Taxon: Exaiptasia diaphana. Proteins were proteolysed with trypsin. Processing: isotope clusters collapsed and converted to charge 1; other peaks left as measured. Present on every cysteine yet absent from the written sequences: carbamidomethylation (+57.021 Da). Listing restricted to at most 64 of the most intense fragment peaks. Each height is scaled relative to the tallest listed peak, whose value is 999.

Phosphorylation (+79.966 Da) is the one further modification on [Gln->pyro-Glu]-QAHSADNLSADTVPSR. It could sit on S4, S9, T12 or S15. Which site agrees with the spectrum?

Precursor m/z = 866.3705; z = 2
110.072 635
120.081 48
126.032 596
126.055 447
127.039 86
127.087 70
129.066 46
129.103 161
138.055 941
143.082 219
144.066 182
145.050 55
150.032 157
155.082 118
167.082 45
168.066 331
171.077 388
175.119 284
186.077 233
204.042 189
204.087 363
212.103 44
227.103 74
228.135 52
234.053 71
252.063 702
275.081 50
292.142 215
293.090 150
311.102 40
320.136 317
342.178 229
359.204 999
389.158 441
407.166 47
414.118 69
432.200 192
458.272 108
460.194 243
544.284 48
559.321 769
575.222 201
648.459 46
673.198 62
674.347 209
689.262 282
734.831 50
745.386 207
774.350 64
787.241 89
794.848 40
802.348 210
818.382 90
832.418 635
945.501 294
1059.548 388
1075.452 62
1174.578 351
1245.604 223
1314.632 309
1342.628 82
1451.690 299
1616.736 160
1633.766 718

Agreement with y8 at 832.418, y10 at 1059.548 and y11 at 1174.578 is found for S4 but not for S9. y5 at 559.321, y8 at 832.418 and y10 at 1059.548: consistent with S4, not with T12. S4, not S15, is consistent with y3 at 359.204, y5 at 559.321 and y8 at 832.418. Site assignment: S4 ([Gln->pyro-Glu]-QAHS[Phospho]ADNLSADTVPSR).

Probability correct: 99%
Assignments: 359.204 y3; 559.321 y5; 110.072 Imm-H; 832.418 y8; 389.158 b4-H3PO4; 1059.548 y10; 1174.578 y11; 320.136 b3; 1314.632 y13-H3PO4; 1451.690 y14-H3PO4; 945.501 y9; 175.119 y1; 689.262 b7-H3PO4; 460.194 b5-H3PO4; 342.178 y3-NH3; 1245.604 y12; 292.142 a3; 802.348 b8-H3PO4; 674.347 y6; 745.386 y7; 575.222 b6-H3PO4; 155.082 a2; 458.272 y4; 787.241 b7; 1075.452 b11-H3PO4; 673.198 b6; 228.135 NL internal